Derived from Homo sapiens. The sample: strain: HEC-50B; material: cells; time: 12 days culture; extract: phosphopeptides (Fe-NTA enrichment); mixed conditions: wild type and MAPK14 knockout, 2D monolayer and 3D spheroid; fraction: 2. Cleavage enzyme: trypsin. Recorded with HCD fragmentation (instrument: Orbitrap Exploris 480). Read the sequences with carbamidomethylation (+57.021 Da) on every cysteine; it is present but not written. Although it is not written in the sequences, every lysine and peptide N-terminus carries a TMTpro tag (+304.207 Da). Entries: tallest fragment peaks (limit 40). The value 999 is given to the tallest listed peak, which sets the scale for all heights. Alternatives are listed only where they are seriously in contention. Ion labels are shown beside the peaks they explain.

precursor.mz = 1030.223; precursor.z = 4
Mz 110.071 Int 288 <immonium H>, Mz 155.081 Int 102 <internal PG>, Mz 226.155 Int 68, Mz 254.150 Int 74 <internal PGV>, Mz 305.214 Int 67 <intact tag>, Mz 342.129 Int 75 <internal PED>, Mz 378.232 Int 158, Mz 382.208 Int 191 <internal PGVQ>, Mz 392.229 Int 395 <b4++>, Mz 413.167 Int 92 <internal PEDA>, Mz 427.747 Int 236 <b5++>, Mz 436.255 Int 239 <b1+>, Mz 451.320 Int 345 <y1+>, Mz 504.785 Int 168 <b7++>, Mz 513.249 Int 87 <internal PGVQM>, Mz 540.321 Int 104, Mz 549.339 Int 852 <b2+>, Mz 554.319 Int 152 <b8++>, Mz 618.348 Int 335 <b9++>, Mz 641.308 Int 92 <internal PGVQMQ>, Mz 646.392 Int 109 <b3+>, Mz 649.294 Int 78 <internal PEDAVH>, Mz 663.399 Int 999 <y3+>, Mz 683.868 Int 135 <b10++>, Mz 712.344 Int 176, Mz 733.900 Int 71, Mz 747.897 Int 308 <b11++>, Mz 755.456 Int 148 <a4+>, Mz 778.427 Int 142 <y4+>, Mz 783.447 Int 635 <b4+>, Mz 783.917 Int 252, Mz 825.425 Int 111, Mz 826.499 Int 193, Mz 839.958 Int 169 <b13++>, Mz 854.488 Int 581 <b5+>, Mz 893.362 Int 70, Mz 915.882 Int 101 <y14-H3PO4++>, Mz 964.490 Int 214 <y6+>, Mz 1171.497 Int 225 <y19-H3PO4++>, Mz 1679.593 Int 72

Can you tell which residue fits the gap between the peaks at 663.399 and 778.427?
The interval measures 115.028 and matches aspartate (D), residue mass 115.027.

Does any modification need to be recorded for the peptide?
Yes, this peptide carries phosphorylation on S22.

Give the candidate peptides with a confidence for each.
MLPHAPGVQMQAIPEDAVHEDS(+79.97)GDEDGEDPDK (confidence 0.99)

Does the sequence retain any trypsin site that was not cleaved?
None were missed.

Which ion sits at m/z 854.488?
Identity of m/z 854.488: b5+ - the first 5 residues (MLPHA), charge 1+.

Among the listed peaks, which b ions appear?
b1, b2, b3, b4, b5, b7, b8, b9, b10, b11 and b13.

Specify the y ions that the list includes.
y1, y3, y4 and y6.